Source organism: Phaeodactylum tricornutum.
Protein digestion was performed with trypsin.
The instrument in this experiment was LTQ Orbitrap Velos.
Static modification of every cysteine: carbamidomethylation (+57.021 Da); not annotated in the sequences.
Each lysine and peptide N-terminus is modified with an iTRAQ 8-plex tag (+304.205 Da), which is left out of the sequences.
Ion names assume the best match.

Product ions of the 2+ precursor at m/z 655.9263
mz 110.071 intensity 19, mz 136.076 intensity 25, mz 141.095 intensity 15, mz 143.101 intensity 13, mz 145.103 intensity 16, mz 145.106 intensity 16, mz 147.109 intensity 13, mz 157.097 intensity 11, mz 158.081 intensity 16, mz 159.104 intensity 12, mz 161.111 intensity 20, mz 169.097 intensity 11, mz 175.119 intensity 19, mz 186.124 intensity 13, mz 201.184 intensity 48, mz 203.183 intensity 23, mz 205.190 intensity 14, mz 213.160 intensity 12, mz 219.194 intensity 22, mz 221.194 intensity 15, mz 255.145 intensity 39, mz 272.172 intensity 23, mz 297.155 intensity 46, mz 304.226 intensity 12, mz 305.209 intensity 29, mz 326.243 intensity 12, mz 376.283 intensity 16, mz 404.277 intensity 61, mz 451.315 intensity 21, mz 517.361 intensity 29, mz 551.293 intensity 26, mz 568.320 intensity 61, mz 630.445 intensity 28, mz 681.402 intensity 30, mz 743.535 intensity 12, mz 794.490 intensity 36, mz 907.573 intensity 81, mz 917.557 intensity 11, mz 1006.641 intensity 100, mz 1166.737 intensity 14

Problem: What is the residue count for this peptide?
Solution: A total of 9 residues.

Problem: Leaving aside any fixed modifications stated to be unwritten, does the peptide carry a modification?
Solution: No modifications to list.

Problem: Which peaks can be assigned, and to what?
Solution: PA internal (169.097), y_1 (175.119), y_2-NH3 (255.145), y_2 (272.172), PAQ internal (297.155), a_1 (376.283), b_1 (404.277), b_2 (517.361), y_5-NH3 (551.293), y_5 (568.320), b_3 (630.445), y_6 (681.402), b_4 (743.535), y_7 (794.490), y_8 (907.573)

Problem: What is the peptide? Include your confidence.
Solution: VLLLPAQPR
How sure: 99%

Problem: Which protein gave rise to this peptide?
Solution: Uncharacterized protein (PHATRDRAFT_50388, B7GDY7), residues 206 to 214.

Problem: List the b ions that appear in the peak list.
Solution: b1, b2, b3 and b4.

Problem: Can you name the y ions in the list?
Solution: y1, y2, y5, y6, y7 and y8.